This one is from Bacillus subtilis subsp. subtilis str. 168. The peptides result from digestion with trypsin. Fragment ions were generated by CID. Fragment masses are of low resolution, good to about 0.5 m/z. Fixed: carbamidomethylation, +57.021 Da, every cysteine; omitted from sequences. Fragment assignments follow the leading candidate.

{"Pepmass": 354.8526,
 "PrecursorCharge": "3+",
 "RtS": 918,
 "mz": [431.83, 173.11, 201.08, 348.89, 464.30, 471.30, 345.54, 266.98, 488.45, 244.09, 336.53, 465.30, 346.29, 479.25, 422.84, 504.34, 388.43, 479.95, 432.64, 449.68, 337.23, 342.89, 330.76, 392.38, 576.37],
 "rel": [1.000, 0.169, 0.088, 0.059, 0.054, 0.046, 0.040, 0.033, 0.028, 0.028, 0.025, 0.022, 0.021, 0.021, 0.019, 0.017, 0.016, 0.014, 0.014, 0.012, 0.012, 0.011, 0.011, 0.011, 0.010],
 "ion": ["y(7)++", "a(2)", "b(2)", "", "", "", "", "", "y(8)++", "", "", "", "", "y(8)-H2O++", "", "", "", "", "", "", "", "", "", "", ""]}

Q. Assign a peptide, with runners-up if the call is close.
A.
#1 SLSDRIEDK | 0.99

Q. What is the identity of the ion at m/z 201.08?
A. Assignment for m/z 201.08: b(2), i.e. the first 2 residues (SL), charge 1+.

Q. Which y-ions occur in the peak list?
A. y7 and y8.

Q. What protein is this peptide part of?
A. Uncharacterized lipoprotein YcdA (ycdA, O34538), residues 275 to 283.